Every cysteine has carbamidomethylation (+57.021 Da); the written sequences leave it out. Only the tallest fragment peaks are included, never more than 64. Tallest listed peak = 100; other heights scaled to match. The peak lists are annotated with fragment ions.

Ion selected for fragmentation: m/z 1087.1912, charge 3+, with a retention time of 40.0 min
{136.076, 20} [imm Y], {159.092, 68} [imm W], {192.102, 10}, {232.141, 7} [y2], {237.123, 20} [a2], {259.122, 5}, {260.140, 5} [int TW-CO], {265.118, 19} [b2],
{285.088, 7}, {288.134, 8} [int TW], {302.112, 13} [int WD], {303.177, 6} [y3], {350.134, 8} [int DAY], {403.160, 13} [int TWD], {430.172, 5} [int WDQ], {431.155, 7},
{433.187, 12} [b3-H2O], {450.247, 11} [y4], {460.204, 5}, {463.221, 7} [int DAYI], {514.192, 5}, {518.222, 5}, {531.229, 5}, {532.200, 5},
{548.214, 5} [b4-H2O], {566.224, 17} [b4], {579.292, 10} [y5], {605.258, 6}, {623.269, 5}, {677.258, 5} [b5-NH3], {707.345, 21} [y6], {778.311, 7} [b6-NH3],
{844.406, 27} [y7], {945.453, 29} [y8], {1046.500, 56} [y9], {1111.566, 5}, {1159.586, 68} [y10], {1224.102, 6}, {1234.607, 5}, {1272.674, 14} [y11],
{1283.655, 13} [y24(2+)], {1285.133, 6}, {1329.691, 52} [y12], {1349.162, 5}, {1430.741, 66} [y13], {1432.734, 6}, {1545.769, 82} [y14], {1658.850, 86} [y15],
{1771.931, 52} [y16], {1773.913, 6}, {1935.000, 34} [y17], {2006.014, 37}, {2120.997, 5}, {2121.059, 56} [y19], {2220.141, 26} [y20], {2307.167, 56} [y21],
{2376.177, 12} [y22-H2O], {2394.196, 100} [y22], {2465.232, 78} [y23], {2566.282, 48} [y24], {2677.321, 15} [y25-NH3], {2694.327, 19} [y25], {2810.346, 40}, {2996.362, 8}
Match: YTWDQTASSVDAYIIDTGILTTHQEFAGR - secure, 99%
Formula: C145H215N37O49
Calculated mass: 3258.5469 Da
Mass error: +1.5 ppm
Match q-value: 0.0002
Protein match: Peptidase S8 and S53 subtilisin kexin sedolisin, putative (ACA1_223330, L8GSQ9)
Location: 154-182
Neutral mass: 3258.552 Da
Order not shown by the fragments: Y1-T2, W3-D4, D11-A12, G28-R29

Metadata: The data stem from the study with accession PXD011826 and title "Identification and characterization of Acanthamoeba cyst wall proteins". Derived from Acanthamoeba castellanii str. Neff. The sample: strain: Neff; material: purified mature cyst walls. The digest was prepared with trypsin.